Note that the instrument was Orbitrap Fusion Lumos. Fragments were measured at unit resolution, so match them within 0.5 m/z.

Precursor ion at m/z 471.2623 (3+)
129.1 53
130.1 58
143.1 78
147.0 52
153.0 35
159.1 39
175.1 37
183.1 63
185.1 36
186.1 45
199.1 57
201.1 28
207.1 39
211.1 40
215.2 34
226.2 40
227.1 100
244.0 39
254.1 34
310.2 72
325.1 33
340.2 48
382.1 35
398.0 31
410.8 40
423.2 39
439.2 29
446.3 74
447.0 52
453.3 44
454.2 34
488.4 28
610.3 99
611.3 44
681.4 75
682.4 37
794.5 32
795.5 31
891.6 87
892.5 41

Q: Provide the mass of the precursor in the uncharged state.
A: 1410.765 Da, found by subtracting 1.00728 from the m/z and multiplying the difference by 3.

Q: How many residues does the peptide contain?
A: 12 residues.

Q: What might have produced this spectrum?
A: T[Phospho]PELPLAPRPLK - 99%

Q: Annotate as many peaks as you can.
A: [(610.3, "y5"), (891.6, "y8"), (681.4, "y6"), (446.3, "y8 2+"), (129.1, "y1-H2O"), (147.0, "y1"), (611.3, "y5 iso1"), (892.5, "y8 iso1"), (423.2, "b4-H3PO4"), (682.4, "y6 iso1"), (794.5, "y7"), (398.0, "y7 2+")]